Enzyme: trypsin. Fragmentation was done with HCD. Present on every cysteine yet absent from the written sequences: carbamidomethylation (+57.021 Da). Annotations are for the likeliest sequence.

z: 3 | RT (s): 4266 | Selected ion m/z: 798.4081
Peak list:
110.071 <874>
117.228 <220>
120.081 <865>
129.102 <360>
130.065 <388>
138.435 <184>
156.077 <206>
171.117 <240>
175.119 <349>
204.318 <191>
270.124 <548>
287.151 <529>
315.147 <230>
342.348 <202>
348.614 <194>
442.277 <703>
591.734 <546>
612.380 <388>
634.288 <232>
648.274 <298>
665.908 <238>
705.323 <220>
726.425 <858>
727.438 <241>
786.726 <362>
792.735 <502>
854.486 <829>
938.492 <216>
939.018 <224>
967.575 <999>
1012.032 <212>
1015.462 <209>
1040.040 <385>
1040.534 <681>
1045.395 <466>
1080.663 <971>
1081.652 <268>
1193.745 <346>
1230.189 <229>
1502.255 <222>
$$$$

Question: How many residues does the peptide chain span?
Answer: 21 residues in total.

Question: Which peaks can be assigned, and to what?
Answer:
175.119 → y1 +R
442.277 → y4 +PAV
612.380 → y6 +GL
726.425 → y7 +N
854.486 → y8 +Q
967.575 → y9 +L
1080.663 → y10 +L
1193.745 → y11 +L
665.908 → y12^2 +H
1040.040 → y19^2
315.147 → b2 +QW
1045.395 → b9-H2O
591.734 → b10-H2O^2
648.274 → b11-H2O^2
705.323 → b12-NH3^2
287.151 → a2
792.735 → p-NH3^3
110.071 → imm(H)
120.081 → imm(F)
1040.534 → y19^2 iso1

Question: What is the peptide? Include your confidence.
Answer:
#1 QWGFDDEANHLLLQNGLPAVR 90%

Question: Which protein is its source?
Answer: T-complex protein 1 subunit epsilon (Cct5, P80316, Mus musculus), residues 303 to 323.